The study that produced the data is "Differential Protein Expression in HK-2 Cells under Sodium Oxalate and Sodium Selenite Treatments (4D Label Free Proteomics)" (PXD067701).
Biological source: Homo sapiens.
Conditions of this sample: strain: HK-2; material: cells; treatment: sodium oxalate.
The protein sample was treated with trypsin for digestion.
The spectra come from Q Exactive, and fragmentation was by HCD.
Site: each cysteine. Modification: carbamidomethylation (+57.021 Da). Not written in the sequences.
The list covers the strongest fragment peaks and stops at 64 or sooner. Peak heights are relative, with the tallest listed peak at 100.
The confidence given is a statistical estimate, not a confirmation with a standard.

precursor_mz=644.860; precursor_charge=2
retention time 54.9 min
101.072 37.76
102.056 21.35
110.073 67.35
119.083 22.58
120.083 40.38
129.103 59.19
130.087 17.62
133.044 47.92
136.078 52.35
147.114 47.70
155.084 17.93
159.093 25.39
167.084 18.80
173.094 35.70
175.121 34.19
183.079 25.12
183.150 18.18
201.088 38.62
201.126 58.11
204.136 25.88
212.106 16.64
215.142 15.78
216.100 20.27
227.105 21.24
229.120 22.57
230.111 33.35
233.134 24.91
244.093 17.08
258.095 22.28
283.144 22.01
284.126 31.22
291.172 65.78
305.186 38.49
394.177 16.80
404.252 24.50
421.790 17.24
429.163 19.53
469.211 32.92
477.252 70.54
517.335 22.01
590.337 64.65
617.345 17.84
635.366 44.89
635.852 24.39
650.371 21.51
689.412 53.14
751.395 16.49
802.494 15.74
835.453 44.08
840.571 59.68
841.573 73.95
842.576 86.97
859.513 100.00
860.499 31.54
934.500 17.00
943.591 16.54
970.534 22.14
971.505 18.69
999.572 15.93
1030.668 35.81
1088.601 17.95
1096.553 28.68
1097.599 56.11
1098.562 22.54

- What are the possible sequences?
  EATQGLVLWSGK, probability 99%

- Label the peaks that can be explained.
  [(147.114, "y1"), (204.136, "y2"), (291.172, "y3"), (477.252, "y4"), (590.337, "y5"), (689.412, "y6"), (802.494, "y7"), (859.513, "y8"), (201.088, "b2"), (129.103, "y1-H2O"), (130.087, "y1-NH3"), (970.534, "y9-NH3"), (183.079, "b2-H2O"), (284.126, "b3-H2O"), (469.211, "b5-H2O"), (102.056, "a1"), (173.094, "a2"), (635.852, "precursor-H2O++"), (101.072, "Imm-Q"), (159.093, "Imm-W")]

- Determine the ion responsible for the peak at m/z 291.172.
  m/z 291.172 is due to y3, that is, the last 3 residues (SGK), charge 1+.

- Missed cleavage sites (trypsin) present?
  No.

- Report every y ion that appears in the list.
  y1, y2, y3, y4, y5, y6, y7 and y8.